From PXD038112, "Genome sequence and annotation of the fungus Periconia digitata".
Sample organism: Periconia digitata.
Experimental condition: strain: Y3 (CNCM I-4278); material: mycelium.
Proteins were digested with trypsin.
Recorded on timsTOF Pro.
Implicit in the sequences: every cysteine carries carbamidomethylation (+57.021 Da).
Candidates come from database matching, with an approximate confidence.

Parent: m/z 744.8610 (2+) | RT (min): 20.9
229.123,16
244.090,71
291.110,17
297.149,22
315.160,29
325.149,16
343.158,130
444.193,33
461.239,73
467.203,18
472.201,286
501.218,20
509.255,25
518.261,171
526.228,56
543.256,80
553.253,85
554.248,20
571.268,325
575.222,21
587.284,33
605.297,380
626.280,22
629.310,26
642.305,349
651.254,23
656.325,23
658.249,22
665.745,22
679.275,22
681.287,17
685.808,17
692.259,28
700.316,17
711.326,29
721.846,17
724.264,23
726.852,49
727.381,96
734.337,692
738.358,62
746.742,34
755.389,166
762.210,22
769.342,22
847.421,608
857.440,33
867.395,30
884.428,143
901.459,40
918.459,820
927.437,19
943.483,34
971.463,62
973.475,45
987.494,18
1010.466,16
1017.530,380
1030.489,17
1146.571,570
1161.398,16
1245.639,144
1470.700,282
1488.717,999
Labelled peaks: 461.239 is y4 | 518.261 is y5 +G | 605.297 is y6 +S | 734.337 is y7 +E | 847.421 is y8 +L | 918.459 is y9 +A | 1017.530 is y10 +V | 1146.571 is y11 +E | 1245.639 is y12 +V | 244.090 is b2 +NE | 343.158 is b3 +V | 472.201 is b4 +E | 571.268 is b5 +V | 642.305 is b6 +A | 755.389 is b7 +L | 884.428 is b8 +E | 971.463 is b9 +S | 587.284 is y6-H2O | 325.149 is b3-H2O | 553.253 is b5-H2O | 554.248 is b5-NH3 | 738.358 is b7-NH3 | 867.395 is b8-NH3 | 1010.466 is b10-H2O | 315.160 is a3 | 1488.717 is precursor
Top hit: NEVEVALESGGTQR, confident
Molecular formula: C60H101N19O25
Monoisotopic mass: 1487.7216 Da
Mass error: -9.5 ppm
Explained intensity: 83%
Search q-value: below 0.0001
Organism: Periconia digitata
Observed mass: 1487.707 Da
Stretches of unproven order: N1-E2, G11-R14